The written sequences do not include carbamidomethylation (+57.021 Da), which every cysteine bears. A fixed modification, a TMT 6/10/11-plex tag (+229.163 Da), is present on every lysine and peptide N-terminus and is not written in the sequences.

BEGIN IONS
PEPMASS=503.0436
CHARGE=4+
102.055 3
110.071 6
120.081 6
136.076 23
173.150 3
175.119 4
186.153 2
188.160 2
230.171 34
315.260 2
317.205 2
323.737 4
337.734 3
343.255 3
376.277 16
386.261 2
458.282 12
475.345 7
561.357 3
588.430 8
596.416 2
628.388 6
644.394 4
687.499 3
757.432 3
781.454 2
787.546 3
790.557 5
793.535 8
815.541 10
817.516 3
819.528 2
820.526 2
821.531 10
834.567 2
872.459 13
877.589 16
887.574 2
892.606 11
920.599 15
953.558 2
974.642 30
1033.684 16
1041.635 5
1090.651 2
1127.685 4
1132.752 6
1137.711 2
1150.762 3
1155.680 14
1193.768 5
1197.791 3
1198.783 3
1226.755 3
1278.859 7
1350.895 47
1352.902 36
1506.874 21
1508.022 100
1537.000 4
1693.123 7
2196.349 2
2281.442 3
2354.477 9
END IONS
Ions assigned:
mz,ion
102.055,imm E
136.076,imm Y
230.171,tag ion
315.260,a1
343.255,b1
376.277,y1
458.282,b2
628.388,b4
757.432,b5
790.557,y3
872.459,b6
877.589,y4
974.642,y5
1137.711,y6
Shortlist: {"LDLGEDYPSGKK": "99%"}
Modifications: only the fixed ones
Chemical formula: C82[13C]12H152N17[15N]3O27
Monoisotopic mass: 2008.1449 Da
Precursor error: +0.2 ppm
Protein match: ATP-dependent RNA helicase DHX15 (DHX15, O43143)
Protein positions: 7-18
Species: Homo sapiens
Precursor neutral mass: 2008.145 Da

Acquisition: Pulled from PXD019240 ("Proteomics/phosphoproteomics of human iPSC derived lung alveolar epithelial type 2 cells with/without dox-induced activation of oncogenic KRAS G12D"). Sample species: Homo sapiens. Recorded for this sample: strain: iPSC line with NKX2-1 GFP and SFTPC tdTomato reporters; material: iPSC-derived alveolar epithelial type 2 cells; genotype: doxycycline-inducible KRAS G12D in AAVS1; extract: whole proteome; tmt mix: doxycycline vs vehicle. The proteins had been digested by trypsin. The mass spectrometer was Q Exactive HF-X. Fragment peaks have been charge-reduced to 1+ wherever their charge could be determined.